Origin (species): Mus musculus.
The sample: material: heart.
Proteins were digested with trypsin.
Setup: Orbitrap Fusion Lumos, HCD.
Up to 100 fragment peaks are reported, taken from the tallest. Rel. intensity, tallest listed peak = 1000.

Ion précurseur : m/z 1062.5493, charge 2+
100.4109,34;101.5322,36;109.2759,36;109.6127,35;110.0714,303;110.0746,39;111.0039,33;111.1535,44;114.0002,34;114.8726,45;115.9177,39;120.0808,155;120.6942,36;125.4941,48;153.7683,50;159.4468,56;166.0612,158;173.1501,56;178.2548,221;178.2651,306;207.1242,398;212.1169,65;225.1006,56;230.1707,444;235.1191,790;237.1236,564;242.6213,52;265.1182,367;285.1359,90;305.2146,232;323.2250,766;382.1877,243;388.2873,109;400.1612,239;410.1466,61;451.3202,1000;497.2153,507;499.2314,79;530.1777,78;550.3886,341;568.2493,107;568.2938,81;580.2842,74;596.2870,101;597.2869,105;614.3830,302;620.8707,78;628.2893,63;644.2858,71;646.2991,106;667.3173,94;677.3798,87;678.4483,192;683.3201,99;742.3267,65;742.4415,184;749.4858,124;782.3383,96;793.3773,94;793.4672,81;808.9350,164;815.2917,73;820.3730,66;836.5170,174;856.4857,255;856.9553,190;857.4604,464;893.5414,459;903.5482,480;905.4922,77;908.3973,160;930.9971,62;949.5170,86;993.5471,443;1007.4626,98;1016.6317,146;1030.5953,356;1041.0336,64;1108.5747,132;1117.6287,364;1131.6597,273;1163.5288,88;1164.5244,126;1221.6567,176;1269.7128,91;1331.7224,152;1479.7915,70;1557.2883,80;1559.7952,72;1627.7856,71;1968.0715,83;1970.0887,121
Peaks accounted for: 451.3202 [y1], 237.1236 [a2], 497.2153 [internal-PHFD], 893.5414 [y6], 265.1182 [b2], 1117.6287 [y8], 1030.5953 [y7], 550.3886 [y2], 110.0714 [H immonium], 382.1877 [internal-FPH], 400.1612 [internal-HFD], 305.2146 [cleaved tag], 678.4483 [y3], 856.9553 [y13^2], 836.5170 [y5], 908.3973 [b7], 120.0808 [F immonium], 1331.7224 [y10], 749.4858 [y4], 646.2991 [b5], 596.2870 [internal-PHFDV], 683.3201 [internal-PHFDVS], 1007.4626 [b8], 499.2314 [internal-HFDV], 628.2893 [b5-H2O]
Candidates: {"TYFPHFDVSHGSAQVK[TMTpro]": "very strong, 99%"}
Modified residues: a TMTpro tag on K16
Chemical formula: C92[13C]7H143N23[15N]2O27
Calculated mass: 2123.0761 Da
Matched intensity: 41%
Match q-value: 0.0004
Precursor neutral mass: 2123.084 Da
Stretches of unproven order: T1-Y2, P4-H5